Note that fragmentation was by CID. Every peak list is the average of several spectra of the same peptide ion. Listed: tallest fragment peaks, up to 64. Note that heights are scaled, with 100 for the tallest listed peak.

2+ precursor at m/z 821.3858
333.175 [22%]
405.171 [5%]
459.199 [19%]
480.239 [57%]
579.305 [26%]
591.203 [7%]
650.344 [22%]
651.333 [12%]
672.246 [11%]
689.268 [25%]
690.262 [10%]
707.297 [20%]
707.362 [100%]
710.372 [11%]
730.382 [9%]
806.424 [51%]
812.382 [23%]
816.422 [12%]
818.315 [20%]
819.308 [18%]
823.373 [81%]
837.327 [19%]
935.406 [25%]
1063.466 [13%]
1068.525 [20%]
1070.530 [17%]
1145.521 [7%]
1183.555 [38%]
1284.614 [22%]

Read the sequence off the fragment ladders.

The neutral mass calculated from the precursor m/z 821.3858 and charge 2+ is 1640.757 Da.

y series, reading in from the C-terminus, initial value water plus a proton (19.018):
y? 333.175: +314.157 = a gap, perhaps K + W, or Q + W
y? 480.239: +147.064 = F
y? 579.305: +99.066 = V
y? 650.344: +71.039 = A
y? 707.362: +57.018 = G
y? 806.424: +99.062 = V
y? 1068.525: +262.101 = a gap, perhaps D + F
y? 1183.555: +115.030 = maybe D
y? 1284.614: +101.059 = T
Subtracting the last y ion from MH+: 357.15 = an unresolved gap

Start at 1.007 (a proton) and follow the b series from the N-terminus:
b? 459.199: +458.192 = an unresolved gap
b? 689.268: +230.069 = maybe D + D
b? 935.406: +246.138 = a gap, perhaps F + V
b? 1063.466: +128.060 = a gap, perhaps Q, or A + G

Between the cleavages of b 689.268 and y 1068.525, by the precursor mass: 115.02 = D
Between the cleavages of b 689.268 and y 806.424, by the precursor mass: 147.08 = F

Partial sequence: {357.15}T{115.030}DFVGAVF{314.157}.

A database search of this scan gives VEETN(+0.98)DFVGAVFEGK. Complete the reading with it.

VEE weighs 357.154, for the gap of 357.15.
N(+0.98) weighs 115.027, for the gap of 115.030.
EGK weighs 314.159, for the gap of 314.157.
Its calculated mass is 1640.757 Da, and the precursor gives 1640.757.

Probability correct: 0.99
Peak assignments:
- y3, 333.175
- b4, 459.199
- y4, 480.239
- y5, 579.305
- y6, 650.344
- b6-NH3, 672.246
- b6, 689.268
- b6 isotope, 690.262
- y13²⁺, 707.297
- y7, 707.362
- y8, 806.424
- p-H2O²⁺, 812.382
- b7-H2O, 818.315
- b7-NH3, 819.308
- b8, 935.406
- b10, 1063.466
- y10, 1068.525
- b11-NH3, 1145.521
- y11, 1183.555
- y12, 1284.614